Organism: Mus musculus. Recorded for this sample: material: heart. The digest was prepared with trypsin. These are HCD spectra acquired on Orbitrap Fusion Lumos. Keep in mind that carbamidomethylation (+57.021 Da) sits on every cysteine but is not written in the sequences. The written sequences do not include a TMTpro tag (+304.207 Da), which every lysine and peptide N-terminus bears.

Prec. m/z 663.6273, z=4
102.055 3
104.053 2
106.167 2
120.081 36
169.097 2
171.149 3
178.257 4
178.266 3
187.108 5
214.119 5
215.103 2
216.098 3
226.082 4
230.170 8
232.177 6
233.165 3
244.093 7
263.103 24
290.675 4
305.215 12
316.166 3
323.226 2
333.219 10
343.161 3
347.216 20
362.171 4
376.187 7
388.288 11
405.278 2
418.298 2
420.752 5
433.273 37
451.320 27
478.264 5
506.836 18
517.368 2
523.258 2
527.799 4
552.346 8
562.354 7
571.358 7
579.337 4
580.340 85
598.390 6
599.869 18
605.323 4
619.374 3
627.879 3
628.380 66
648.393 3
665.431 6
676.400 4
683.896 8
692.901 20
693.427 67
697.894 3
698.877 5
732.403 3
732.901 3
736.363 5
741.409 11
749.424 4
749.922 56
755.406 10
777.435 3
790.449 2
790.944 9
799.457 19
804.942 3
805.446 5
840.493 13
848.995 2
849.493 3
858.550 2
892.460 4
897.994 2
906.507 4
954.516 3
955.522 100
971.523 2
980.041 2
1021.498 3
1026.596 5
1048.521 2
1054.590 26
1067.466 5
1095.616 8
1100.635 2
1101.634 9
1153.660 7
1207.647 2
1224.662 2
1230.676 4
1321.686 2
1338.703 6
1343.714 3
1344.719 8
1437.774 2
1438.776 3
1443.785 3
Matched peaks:
451.320: y1
506.836: y3(2+)
571.358: y4(2+)
599.869: y5(2+)
628.380: y6(2+)
692.901: y7(2+)
749.922: y8(2+)
799.457: y9(2+)
848.995: y10(2+)
906.507: y11(2+)
980.041: y12(2+)
433.273: b1
580.340: b2
693.427: b3
840.493: b4
955.522: b5
1054.590: b6
1153.660: b7
562.354: y2-H2O
619.374: y6-H2O(2+)
683.896: y7-H2O(2+)
741.409: y8-NH3(2+)
790.449: y9-H2O(2+)
790.944: y9-NH3(2+)
897.994: y11-NH3(2+)
971.523: y12-NH3(2+)
676.400: b3-NH3
405.278: a1
552.346: a2
665.431: a3
1026.596: a6
187.108: internal DV-CO
214.119: internal VN
215.103: internal DV
216.098: internal NE-CO
226.082: internal NE-H2O
244.093: internal NE
263.103: internal FD
343.161: internal VNE
362.171: internal FDV
376.187: internal IFD
523.258: internal FIFD
102.055: imm(E)
120.081: imm(F)
305.215: cleaved tag
849.493: y10(2+)+i
Peptide call: QFIFDVVNEGGEKEK
ID confidence: near certain, 99%
Mods: only the fixed ones
Monoisotopic mass: 2650.4788 Da
Error: +0.5 ppm
Intensity explained: 76%
Bonds covered: 13 of 14
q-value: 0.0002
Organism: Mus musculus
Precursor neutral mass: 2650.480 Da